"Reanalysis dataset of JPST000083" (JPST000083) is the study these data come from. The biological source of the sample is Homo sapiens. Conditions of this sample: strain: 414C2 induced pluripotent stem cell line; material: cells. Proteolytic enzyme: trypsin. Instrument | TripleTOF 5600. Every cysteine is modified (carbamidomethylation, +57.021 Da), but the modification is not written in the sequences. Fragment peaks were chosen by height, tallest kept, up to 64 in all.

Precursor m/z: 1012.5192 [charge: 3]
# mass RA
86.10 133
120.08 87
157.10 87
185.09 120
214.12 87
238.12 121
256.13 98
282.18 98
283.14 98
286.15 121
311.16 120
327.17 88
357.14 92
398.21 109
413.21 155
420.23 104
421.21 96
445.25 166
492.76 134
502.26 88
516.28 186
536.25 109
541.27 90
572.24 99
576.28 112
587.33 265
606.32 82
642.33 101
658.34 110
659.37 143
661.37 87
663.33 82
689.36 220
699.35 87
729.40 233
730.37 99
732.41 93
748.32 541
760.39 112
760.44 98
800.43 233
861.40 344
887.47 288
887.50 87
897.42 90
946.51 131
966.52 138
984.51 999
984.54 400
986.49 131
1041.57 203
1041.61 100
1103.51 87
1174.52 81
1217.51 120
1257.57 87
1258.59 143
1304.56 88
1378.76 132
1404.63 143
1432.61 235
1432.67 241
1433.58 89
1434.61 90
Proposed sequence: VWREAATQVFFALGLGFGGVIAFSSYNK
Match confidence: toss-up
Neutral mass: 3034.536 Da
Annotation:
mz,ion
86.10,imm(L/I)
120.08,imm(F)
286.15,b2
642.33,b5
730.37,y14(2+)
760.39,b13(2+)